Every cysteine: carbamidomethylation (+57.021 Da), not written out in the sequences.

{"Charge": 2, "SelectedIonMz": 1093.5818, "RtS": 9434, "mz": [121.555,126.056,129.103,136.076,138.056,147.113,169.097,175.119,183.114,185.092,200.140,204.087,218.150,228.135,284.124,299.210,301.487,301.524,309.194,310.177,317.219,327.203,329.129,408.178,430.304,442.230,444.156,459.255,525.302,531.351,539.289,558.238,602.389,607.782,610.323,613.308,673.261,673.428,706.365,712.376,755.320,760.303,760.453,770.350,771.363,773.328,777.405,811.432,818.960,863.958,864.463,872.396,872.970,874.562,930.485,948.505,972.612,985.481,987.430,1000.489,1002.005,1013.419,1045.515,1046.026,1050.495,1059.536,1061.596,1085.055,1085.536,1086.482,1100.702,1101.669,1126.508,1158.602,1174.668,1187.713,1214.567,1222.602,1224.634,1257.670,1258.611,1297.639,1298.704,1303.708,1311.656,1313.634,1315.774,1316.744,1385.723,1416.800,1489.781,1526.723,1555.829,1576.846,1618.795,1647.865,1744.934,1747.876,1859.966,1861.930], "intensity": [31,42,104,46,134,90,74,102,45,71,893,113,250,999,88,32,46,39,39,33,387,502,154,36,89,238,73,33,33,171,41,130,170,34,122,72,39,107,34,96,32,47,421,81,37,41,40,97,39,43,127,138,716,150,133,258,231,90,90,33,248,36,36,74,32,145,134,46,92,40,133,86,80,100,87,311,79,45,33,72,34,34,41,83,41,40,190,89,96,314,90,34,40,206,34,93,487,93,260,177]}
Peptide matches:
1. NLVDPACTQSQVLSAATIVAK [high, 99%]
Mods: only the fixed ones | Formula: C93H160N26O32S | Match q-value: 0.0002 | Measured neutral mass: 2185.149 Da | Order taken from the database: N1-L2
What each peak is:
  147.11 y1
  218.15 y2
  317.22 y3
  430.30 y4
  531.35 y5
  602.39 y6
  673.43 y7
  760.45 y8
  972.61 y10
  1187.71 y12
  1315.77 y13
  1416.80 y14
  1576.85 y15
  1647.87 y16
  1744.93 y17
  872.97 y17++
  1859.97 y18
  930.49 y18++
  228.14 b2
  327.20 b3
  442.23 b4
  539.29 b5
  610.32 b6
  770.35 b7
  1086.48 b10
  1214.57 b11
  1313.63 b12
  129.10 y1-H2O
  863.96 y17-H2O++
  864.46 y17-NH3++
  309.19 b3-H2O
  310.18 b3-NH3
  200.14 a2
  299.21 a3
  1085.06 precursor-NH3++
  169.10 PA internal
  284.12 DPA internal
  329.13 PAC internal
  444.16 DPAC internal
  558.24 PACTQ internal

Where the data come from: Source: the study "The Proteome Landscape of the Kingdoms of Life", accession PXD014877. Protein cleavage by trypsin. How were the spectra acquired? On Q Exactive, using HCD.